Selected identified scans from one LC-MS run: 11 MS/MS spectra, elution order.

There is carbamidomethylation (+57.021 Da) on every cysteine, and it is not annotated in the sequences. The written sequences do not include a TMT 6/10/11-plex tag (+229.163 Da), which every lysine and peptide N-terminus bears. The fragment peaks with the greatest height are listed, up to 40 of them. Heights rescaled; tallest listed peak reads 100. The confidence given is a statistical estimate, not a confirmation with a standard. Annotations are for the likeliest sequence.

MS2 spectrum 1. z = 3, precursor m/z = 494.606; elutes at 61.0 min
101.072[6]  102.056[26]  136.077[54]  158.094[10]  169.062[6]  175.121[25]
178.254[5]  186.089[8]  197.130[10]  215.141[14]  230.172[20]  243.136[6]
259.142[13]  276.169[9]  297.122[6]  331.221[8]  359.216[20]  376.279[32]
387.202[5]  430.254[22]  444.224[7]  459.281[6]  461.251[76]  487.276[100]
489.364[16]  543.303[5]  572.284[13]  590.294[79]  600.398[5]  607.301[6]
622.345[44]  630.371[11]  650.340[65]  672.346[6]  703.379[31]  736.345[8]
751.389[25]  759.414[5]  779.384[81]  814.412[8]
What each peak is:
* 376.279 = y1
* 489.364 = y2
* 607.301 = b3
* 736.345 = b4
* 600.398 = y3-NH3
* 101.072 = imm(Q)
* 102.056 = imm(E)
* 230.172 = intact tag
Best candidate: M(ox)TEEEQLK, 90%
Intensity explained: 13%; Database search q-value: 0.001; Organism: Desulfitobacterium hafniense; Measured neutral mass: 1480.796 Da; Order not shown by the fragments: M1-E3, E5-Q6

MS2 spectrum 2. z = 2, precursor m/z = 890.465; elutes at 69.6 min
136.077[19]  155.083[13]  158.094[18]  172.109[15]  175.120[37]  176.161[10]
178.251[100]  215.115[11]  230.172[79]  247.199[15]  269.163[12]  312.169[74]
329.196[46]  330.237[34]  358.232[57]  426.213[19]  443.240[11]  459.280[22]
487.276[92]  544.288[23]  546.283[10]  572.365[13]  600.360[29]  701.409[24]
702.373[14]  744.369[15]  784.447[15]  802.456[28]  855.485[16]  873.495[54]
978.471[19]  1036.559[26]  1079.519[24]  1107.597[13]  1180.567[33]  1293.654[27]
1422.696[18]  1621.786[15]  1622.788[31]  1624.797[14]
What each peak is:
* 175.120 = y1
* 329.196 = y3
* 443.240 = y4
* 544.288 = y5
* 744.369 = y7
* 978.471 = y9
* 1079.519 = y10
* 1180.567 = y11
* 1293.654 = y12
* 1422.696 = y13
* 358.232 = b1
* 487.276 = b2
* 600.360 = b3
* 701.409 = b4
* 802.456 = b5
* 873.495 = b6
* 1036.559 = b7
* 1107.597 = b8
* 158.094 = y1-NH3
* 215.115 = y2-NH3
* 312.169 = y3-NH3
* 426.213 = y4-NH3
* 784.447 = b5-H2O
* 855.485 = b6-H2O
* 330.237 = a1
* 459.280 = a2
* 572.365 = a3
* 155.083 = internal-PG
* 136.077 = imm(Y)
* 230.172 = intact tag
Best candidate: QELTTAYAETNPGR, 99%
Intensity explained: 79%; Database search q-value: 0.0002; Organism: Desulfitobacterium hafniense; Measured neutral mass: 1778.915 Da; Order not shown by the fragments: P12-G13

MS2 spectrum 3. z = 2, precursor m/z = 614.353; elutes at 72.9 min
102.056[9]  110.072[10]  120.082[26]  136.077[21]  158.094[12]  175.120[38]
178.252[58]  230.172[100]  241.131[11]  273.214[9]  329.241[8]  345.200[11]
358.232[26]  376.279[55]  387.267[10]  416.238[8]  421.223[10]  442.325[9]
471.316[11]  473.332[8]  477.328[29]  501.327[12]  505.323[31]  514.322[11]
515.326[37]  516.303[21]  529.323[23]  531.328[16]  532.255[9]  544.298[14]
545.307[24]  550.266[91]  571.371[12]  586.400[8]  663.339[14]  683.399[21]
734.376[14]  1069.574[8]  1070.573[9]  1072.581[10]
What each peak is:
* 175.120 = y1
* 545.307 = y4
* 358.232 = b1
* 471.316 = b2
* 683.399 = b4
* 158.094 = y1-NH3
* 102.056 = imm(E)
* 230.172 = intact tag
Best candidate: QLPDLQER, 95%
Intensity explained: 28%; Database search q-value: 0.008; Organism: Desulfitobacterium hafniense; Measured neutral mass: 1226.691 Da; Order not shown by the fragments: P3-D4, L5-E7

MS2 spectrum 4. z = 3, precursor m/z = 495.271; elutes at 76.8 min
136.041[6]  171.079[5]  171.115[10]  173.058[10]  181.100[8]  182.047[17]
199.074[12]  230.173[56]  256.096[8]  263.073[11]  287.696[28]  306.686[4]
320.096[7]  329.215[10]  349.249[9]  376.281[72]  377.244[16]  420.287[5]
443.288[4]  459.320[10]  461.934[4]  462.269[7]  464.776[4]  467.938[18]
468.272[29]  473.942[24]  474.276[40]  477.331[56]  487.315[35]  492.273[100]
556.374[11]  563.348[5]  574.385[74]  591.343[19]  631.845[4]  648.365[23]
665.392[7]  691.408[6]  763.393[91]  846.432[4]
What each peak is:
* 376.281 = y1
* 477.331 = y2
* 574.385 = y3
* 287.696 = y3 2+
* 377.244 = b1
* 492.273 = b2
* 591.343 = b3
* 648.365 = b4
* 763.393 = b5
* 459.320 = y2-H2O
* 556.374 = y3-H2O
* 846.432 = b6-CH4SO
* 349.249 = a1
* 563.348 = a3
* 473.942 = precursor-CH4SO 3+
* 173.058 = internal-GD
* 263.073 = internal-DM(ox)
* 320.096 = internal-GDM(ox)
* 230.173 = intact tag
* 474.276 = precursor-CH4SO 3+ 13C
Best candidate: FDVGDM(ox)PTK, 99%
Intensity explained: 77%; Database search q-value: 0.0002; Organism: Desulfitobacterium hafniense; Measured neutral mass: 1482.791 Da; Order not shown by the fragments: none

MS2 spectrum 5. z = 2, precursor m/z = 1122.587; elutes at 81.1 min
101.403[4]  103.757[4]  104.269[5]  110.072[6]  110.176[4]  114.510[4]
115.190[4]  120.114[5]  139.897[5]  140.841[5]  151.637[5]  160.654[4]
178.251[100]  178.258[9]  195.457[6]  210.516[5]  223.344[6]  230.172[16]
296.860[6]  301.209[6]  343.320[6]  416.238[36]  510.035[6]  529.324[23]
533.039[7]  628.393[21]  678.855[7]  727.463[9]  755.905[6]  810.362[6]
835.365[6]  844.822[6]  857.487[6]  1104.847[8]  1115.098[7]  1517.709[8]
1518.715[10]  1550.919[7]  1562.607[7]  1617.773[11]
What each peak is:
* 1517.709 = y14
* 301.209 = b1
* 416.238 = b2
* 529.324 = b3
* 628.393 = b4
* 727.463 = b5
* 110.072 = imm(H)
* 230.172 = intact tag
* 1518.715 = y14 13C
Best candidate: ADIVVASAAYGENHEEIAR, 90%
Intensity explained: 33%; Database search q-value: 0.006; Organism: Desulfitobacterium hafniense; Measured neutral mass: 2243.159 Da; Order not shown by the fragments: A6-R19

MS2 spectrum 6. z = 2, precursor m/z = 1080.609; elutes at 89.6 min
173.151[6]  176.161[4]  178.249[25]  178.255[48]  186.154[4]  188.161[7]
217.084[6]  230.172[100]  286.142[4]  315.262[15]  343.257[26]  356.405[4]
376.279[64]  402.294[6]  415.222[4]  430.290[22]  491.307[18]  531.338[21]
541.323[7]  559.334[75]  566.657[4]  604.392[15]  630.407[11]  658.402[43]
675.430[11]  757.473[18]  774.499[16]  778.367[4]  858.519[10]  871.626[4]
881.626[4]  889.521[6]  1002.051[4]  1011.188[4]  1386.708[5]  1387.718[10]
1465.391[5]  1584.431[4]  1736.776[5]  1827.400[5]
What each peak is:
* 376.279 = y1
* 491.307 = y2
* 604.392 = y3
* 675.430 = y4
* 774.499 = y5
* 889.521 = y6
* 343.257 = b1
* 430.290 = b2
* 559.334 = b3
* 658.402 = b4
* 757.473 = b5
* 858.519 = b6
* 1386.708 = b12
* 541.323 = b3-H2O
* 315.262 = a1
* 402.294 = a2
* 531.338 = a3
* 630.407 = a4
* 217.084 = internal-SE
* 286.142 = internal-ADV
* 415.222 = internal-SEVV
* 230.172 = intact tag
Best candidate: LSEVVTNNGGADVAIDK, 99%
Intensity explained: 77%; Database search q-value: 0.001; Organism: Desulfitobacterium hafniense; Measured neutral mass: 2159.203 Da; Order not shown by the fragments: N7-A11

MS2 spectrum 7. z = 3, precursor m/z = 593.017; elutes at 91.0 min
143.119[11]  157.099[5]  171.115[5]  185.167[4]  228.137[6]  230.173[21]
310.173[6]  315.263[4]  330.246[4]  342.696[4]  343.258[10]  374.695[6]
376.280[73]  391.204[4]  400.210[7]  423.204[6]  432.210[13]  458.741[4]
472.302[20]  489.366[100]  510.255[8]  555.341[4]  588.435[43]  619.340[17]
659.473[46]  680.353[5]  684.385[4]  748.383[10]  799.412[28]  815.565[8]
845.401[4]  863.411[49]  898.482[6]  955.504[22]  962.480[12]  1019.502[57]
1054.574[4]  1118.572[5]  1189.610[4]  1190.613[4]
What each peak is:
* 376.280 = y1
* 489.366 = y2
* 588.435 = y3
* 659.473 = y4
* 815.565 = y6
* 343.258 = b1
* 472.302 = b2
* 619.340 = b3
* 748.383 = b4
* 863.411 = b5
* 962.480 = b6
* 1019.502 = b7
* 1118.572 = b8
* 1189.610 = b9
* 555.341 = b3-CH4SO
* 684.385 = b4-CH4SO
* 799.412 = b5-CH4SO
* 845.401 = b5-H2O
* 898.482 = b6-CH4SO
* 955.504 = b7-CH4SO
* 1054.574 = b8-CH4SO
* 315.263 = a1
* 143.119 = internal-VA-CO
* 157.099 = internal-VG
* 171.115 = internal-VA
* 228.137 = internal-GVA
* 230.173 = intact tag
* 1190.613 = b9 13C
Best candidate: IEM(ox)EDVGVAVIK, 99%
Intensity explained: 89%; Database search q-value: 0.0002; Organism: Desulfitobacterium hafniense; Measured neutral mass: 1776.029 Da; Order not shown by the fragments: none

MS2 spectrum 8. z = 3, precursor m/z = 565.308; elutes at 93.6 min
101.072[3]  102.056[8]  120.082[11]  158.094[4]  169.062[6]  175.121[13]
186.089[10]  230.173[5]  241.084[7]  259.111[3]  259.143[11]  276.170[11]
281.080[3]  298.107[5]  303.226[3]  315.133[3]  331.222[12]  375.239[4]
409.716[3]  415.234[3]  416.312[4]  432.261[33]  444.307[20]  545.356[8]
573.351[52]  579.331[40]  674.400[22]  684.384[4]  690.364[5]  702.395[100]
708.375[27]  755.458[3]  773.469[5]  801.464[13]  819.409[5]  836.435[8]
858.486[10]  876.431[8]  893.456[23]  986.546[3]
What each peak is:
* 175.121 = y1
* 276.170 = y2
* 375.239 = y3
* 432.261 = y4
* 579.331 = y5
* 708.375 = y6
* 836.435 = y7
* 893.456 = y8
* 331.222 = b1
* 444.307 = b2
* 573.351 = b3
* 702.395 = b4
* 801.464 = b5
* 858.486 = b6
* 986.546 = b7
* 158.094 = y1-NH3
* 259.143 = y2-NH3
* 415.234 = y4-NH3
* 690.364 = y6-H2O
* 819.409 = y7-NH3
* 409.716 = y7-H2O 2+
* 876.431 = y8-NH3
* 684.384 = b4-H2O
* 303.226 = a1
* 416.312 = a2
* 545.356 = a3
* 674.400 = a4
* 773.469 = a5
* 186.089 = internal-GQ
* 315.133 = internal-GQE
* 101.072 = imm(Q)
* 102.056 = imm(E)
* 120.082 = imm(F)
* 230.173 = intact tag
Best candidate: TLEEVGQEFGVTR, 99%
Intensity explained: 95%; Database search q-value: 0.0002; Organism: Desulfitobacterium hafniense; Measured neutral mass: 1692.902 Da; Order not shown by the fragments: none

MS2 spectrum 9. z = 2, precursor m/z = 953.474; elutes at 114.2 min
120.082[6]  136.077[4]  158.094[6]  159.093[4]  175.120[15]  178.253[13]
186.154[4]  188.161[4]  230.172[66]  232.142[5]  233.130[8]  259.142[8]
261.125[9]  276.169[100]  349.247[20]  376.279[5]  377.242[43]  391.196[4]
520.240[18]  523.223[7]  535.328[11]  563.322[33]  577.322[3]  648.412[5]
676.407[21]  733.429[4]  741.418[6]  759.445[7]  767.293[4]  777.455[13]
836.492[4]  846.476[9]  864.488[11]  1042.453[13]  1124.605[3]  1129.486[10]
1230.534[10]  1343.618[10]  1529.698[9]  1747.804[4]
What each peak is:
* 175.120 = y1
* 276.169 = y2
* 391.196 = y3
* 520.240 = y4
* 1042.453 = y8
* 1129.486 = y9
* 1230.534 = y10
* 1343.618 = y11
* 1529.698 = y12
* 377.242 = b1
* 563.322 = b2
* 676.407 = b3
* 777.455 = b4
* 864.488 = b5
* 1124.605 = b7
* 158.094 = y1-NH3
* 259.142 = y2-NH3
* 759.445 = b4-H2O
* 846.476 = b5-H2O
* 349.247 = a1
* 535.328 = a2
* 648.412 = a3
* 836.492 = a5
* 233.130 = internal-PY-CO
* 261.125 = internal-PY
* 523.223 = internal-PYFD
* 767.293 = internal-PYFDED
* 120.082 = imm(F)
* 136.077 = imm(Y)
* 159.093 = imm(W)
* 230.172 = intact tag
Best candidate: FWLTSPYFDEDTR, 99%
Intensity explained: 91%; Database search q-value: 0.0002; Organism: Desulfitobacterium hafniense; Measured neutral mass: 1904.933 Da; Order not shown by the fragments: P6-Y7, F8-D9

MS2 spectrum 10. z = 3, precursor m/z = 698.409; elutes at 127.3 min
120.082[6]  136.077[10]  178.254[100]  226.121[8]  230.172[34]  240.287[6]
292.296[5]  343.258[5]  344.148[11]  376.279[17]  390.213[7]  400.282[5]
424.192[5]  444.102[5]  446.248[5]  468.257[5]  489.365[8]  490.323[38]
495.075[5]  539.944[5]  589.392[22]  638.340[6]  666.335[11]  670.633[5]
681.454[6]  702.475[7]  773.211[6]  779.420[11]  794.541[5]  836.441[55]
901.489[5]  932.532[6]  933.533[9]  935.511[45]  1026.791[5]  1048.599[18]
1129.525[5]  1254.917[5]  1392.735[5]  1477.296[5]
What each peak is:
* 376.279 = y1
* 490.323 = y2
* 589.392 = y3
* 702.475 = y4
* 932.532 = y6
* 446.248 = b2
* 666.335 = b4
* 779.420 = b5
* 836.441 = b6
* 935.511 = b7
* 1048.599 = b8
* 638.340 = a4
* 344.148 = internal-IDD
* 136.077 = imm(Y)
* 230.172 = intact tag
Best candidate: SEGYLGVLIDDLVNK, 99%
Intensity explained: 56%; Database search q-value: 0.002; Organism: Desulfitobacterium hafniense; Measured neutral mass: 2092.205 Da; Order not shown by the fragments: S1-E2, G3-Y4

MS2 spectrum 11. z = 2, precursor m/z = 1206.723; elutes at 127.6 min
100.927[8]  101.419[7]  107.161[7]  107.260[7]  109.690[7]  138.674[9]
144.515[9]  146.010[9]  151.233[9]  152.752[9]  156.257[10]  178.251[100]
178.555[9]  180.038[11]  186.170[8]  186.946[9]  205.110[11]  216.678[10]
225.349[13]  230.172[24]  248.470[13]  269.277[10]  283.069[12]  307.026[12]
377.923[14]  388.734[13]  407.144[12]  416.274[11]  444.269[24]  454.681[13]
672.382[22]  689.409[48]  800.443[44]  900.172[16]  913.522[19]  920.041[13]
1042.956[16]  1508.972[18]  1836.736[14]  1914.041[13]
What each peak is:
* 689.409 = y4
* 444.269 = b2
* 672.382 = b4
* 800.443 = b6
* 913.522 = b7
* 416.274 = a2
* 230.172 = intact tag
Best candidate: DVVEAGIPAVLLFGLPESK, 90%
Intensity explained: 30%; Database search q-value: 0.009; Organism: Desulfitobacterium hafniense; Measured neutral mass: 2411.431 Da; Order not shown by the fragments: D1-V2, V3-E4, A5-G6, P8-L15, P16-K19

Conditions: Source species: Desulfitobacterium hafniense DCB-2. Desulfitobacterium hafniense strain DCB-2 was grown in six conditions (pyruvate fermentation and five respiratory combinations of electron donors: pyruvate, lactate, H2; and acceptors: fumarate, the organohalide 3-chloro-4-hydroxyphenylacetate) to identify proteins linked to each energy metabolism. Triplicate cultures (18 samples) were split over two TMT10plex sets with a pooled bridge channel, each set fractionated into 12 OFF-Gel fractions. Recorded for this sample: strain: DCB-2; material: cells; extract: OFF-Gel peptide fraction; fraction: 01. The proteins were cleaved with trypsin. Spectra from Orbitrap Fusion Lumos, fragmentation method HCD.